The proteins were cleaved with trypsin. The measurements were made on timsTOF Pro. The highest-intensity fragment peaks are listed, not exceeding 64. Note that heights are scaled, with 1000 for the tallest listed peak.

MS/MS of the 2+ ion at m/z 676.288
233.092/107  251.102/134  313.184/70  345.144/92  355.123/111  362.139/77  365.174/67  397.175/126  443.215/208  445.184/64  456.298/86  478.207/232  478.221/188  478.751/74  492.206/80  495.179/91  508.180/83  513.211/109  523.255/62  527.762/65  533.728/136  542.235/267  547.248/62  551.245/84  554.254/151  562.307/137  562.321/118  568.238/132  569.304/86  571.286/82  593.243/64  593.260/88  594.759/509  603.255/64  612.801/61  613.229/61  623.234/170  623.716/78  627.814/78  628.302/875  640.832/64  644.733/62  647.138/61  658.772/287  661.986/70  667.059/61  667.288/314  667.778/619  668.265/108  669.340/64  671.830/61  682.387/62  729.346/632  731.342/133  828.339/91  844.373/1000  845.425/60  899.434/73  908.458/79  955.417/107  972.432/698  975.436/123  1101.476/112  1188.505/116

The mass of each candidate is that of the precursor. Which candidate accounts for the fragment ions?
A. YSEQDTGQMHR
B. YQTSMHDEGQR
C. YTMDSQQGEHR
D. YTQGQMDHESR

YSEQDTGQMHR, listed as A.

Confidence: 99%
Ion assignments: 844.373 y7+; 628.302 y5+; 972.432 y8+; 729.346 y6+; 667.778 p-NH3++; 594.759 y10++; 667.288 p-H2O++; 542.235 y9-H2O++; 478.207 y8-NH3++; 443.215 y3+; 623.234 b5+; 554.254 y4-NH3+; 251.102 b2+; 1188.505 y10+; 1101.476 y9+; 955.417 y8-NH3+; 233.092 b2-H2O+; 551.245 y9++; 571.286 y4+; 362.139 b3-H2O+; 365.174 y6++